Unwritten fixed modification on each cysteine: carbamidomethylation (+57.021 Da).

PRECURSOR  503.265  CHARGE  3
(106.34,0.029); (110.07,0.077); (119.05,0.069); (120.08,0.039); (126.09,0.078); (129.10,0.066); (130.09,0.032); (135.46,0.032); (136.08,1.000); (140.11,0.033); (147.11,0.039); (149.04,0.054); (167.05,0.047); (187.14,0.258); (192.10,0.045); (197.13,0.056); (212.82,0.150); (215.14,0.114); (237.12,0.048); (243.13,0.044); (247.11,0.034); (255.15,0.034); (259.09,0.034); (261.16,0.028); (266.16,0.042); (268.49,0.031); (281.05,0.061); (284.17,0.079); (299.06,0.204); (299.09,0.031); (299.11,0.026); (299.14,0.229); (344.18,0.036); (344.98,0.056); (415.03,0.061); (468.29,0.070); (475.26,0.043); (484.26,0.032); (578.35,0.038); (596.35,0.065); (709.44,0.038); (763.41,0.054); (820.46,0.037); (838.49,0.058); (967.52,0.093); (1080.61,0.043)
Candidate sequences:
- YYTLEEIQK(prop)HK, probability 0.90
Modifications: propionylation on K9
Molecular formula: C70H106N16O21
Calculated monoisotopic mass: 1506.7718 Da
Intensity explained: 68%
Bond coverage: 8 of 10
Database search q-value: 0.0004
From protein: Cytochrome b5 (Cyb5a, P56395)
Protein positions: 11-21
Neutral mass: 1506.773 Da
Peak labels:
y1	147.11
y2	284.17
y3	468.29
y4	596.35
y5	709.44
y6	838.49
y7	967.52
y7++	484.26
y8	1080.61
y1-H2O	129.10
y1-NH3	130.09
y2-H2O	266.16
y4-H2O	578.35
y6-H2O	820.46
y7-H2O++	475.26
a2	299.14
int. TL-CO	187.14
int. TL-H2O	197.13
int. TL	215.14
int. LE	243.13
int. EE	259.09
int. TLE	344.18
H immonium	110.07
Y immonium	136.08

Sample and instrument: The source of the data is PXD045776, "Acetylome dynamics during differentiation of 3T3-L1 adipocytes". The sample was obtained from Mus musculus. Recorded for this sample: strain: 3T3-L1; material: differentiating adipocyte cells; extract: acetyl-lysine peptide immunoaffinity enrichment. Proteolytic enzyme: trypsin. The experiment used Q Exactive HF as its mass spectrometer.